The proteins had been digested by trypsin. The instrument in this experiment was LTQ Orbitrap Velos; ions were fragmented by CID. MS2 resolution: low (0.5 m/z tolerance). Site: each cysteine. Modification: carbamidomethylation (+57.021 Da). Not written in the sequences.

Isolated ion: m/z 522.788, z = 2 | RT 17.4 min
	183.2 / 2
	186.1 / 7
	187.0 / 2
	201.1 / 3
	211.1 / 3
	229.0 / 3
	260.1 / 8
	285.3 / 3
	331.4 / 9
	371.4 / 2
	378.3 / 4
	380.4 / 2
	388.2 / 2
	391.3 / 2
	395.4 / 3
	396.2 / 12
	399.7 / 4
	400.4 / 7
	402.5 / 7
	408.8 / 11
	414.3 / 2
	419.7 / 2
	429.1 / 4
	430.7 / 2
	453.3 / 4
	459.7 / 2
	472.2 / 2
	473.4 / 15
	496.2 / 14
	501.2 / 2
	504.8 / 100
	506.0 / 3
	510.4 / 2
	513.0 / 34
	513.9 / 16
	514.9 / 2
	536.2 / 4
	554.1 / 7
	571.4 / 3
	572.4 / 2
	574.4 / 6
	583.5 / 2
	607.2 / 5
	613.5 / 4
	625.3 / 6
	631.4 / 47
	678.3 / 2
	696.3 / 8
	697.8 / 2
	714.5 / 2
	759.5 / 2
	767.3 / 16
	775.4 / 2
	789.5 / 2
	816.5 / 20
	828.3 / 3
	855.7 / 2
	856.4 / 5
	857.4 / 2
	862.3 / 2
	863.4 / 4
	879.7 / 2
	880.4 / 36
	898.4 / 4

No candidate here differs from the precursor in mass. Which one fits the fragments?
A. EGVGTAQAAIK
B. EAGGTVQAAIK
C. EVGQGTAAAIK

C. Matched b and y ions: 9 for A, 7 for B and 15 for C.

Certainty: confident
Peak assignments: y7 (631.4), b10-H2O (880.4), y9 (816.5), b9-H2O (767.3), y5 (473.4), b4-H2O (396.2), y9^2 (408.8), y3 (331.4), y2 (260.1), b8-H2O (696.3), y4 (402.5), b7-H2O (625.3), y6 (574.4), b5-H2O (453.3), y7-H2O (613.5), a2 (201.1), b2-H2O (211.1), b2 (229.0), y8 (759.5), b4 (414.3)